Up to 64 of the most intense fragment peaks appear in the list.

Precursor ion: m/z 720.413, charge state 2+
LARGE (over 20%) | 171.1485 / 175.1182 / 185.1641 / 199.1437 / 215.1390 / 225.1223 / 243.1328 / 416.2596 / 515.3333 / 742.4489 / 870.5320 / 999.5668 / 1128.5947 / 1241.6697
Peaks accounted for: 199.1437 = b2+, 171.1485 = a2+, 175.1182 = y1+, 1128.5947 = y9+, 243.1328 = int(LE), 870.5320 = y7+, 1241.6697 = y10+, 742.4489 = y6+, 515.3333 = y4+, 999.5668 = y8+, 215.1390 = int(LE-CO), 416.2596 = y3+, 225.1223 = int(LE-H2O)
Peptide call: VVLEEQNLVLQR, probability 0.99
Modifications: none | Formula: C63H110N18O20 | Theoretical neutral mass: 1438.8144 Da | Intensity explained: 95% | Precursor neutral mass: 1438.811 Da | Stretches of unproven order: N7-L8, L10-Q11

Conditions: Experimental condition: organism: Trichodesmium; material: colonies of mixed morphology; setting: open ocean surface, subtropical Atlantic; extract: SDS protein extract, tryptic digest. Proteins were cut into peptides with trypsin. What were the spectra measured on? Q Exactive HF.